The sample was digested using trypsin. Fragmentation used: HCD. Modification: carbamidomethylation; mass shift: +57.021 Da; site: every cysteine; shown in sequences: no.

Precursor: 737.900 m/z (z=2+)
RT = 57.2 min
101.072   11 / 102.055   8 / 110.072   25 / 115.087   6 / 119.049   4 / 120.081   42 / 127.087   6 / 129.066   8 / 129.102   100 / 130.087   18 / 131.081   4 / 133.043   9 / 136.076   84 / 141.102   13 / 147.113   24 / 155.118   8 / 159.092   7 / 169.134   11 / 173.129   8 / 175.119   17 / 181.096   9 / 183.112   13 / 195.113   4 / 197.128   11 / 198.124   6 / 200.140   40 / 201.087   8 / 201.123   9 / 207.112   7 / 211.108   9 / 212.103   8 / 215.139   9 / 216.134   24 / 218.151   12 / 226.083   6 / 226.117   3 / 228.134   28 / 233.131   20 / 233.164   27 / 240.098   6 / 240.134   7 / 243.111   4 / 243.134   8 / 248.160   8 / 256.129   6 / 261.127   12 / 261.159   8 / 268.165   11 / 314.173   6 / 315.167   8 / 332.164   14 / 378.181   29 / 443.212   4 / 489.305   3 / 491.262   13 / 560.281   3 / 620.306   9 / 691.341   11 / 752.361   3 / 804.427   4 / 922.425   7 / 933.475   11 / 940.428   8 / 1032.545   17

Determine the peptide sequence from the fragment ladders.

Taking the precursor at m/z 737.900 with its charge of 2+, we get a neutral mass of 1473.785 Da.

In the y series, reading runs from the C-terminus and begins at water plus a proton (19.018):
y1 147.113: +128.095 = K
y2 218.151: +71.038 = A
y3 378.181: +160.030 = C(+57.02)
y4 491.262: +113.081 = L/I
y5 620.306: +129.044 = E
y6 691.341: +71.035 = A
y7 804.427: +113.086 = L/I
y8 933.475: +129.048 = E
y9 1032.545: +99.070 = V
The whole peptide (MH+) lies 442.25 above the last y ion, matching an unresolved gap

Beginning at a proton (1.007), read the b ions from the N-terminus:
b2 228.134: +227.127 = a gap consistent with A + R, or L/I + N, or Q + V
b3 315.167: +87.033 = S

Between the cleavages of b 315.167 and y 1032.545, by the precursor mass: 128.09 = K

Combined: {227.127}SKVELAELCAK. These steps give only the mass of each gap. L = Leu or Ile.

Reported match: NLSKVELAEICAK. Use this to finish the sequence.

227.127: NL, 227.127 by calculation
Peptide mass: 1473.786 Da (calculated).

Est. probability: 99%
Assigned peaks:
129.102 y1-H2O
200.140 a2
378.181 y3
228.134 b2
147.113 y1
130.087 y1-NH3
1032.545 y9
491.262 y4
218.151 y2
691.341 y6
933.475 y8
201.123 y2-NH3
133.043 C(cam) immonium
211.108 b2-NH3
620.306 y5
315.167 b3
102.055 E immonium
314.173 int ELA
443.212 int ELAE
804.427 y7